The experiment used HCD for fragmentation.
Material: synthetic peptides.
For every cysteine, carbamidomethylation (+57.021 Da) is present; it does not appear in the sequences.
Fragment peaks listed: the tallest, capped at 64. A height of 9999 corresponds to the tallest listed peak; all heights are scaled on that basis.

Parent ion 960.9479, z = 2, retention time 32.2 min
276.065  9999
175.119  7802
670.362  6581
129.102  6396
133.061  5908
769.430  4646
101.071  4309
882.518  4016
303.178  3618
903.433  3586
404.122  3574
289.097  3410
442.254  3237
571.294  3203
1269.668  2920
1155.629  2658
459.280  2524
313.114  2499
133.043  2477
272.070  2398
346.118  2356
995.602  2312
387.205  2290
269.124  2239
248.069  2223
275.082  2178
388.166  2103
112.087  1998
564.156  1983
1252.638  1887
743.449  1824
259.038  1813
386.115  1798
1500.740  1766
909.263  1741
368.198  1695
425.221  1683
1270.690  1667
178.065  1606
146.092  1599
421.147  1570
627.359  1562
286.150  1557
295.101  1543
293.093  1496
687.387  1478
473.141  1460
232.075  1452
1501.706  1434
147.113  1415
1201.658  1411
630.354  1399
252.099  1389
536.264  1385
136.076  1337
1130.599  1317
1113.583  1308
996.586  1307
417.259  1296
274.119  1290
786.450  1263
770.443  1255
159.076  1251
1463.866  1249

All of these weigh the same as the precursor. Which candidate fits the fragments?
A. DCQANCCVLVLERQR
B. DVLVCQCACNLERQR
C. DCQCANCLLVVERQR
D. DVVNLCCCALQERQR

Option C: DCQCANCLLVVERQR.

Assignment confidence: confident
Annotated peaks: b2 at 276.065 | y1 at 175.119 | y5-17 at 670.362 | y6-17 at 769.430 | immonium Q at 101.071 | y7-17 at 882.518 | y2 at 303.178 | y14(2+) at 903.433 | b3 at 404.122 | internal-CQ at 289.097 | y3-17 at 442.254 | y4-17 at 571.294 | y10-17 at 1269.668 | y9-17 at 1155.629 | y3 at 459.280 | immonium C(cam) at 133.043 | internal-CAN at 346.118 | y8-17 at 995.602 | internal-CLL at 387.205 | a2 at 248.069 | internal-NC at 275.082 | internal-NCL at 388.166 | immonium R-17 at 112.087 | b4 at 564.156 | b3-18 at 386.115 | y12-17 at 1500.740 | b7 at 909.263 | y2-17 at 286.150 | y5 at 687.387 | internal-CA at 232.075 | y6 at 786.450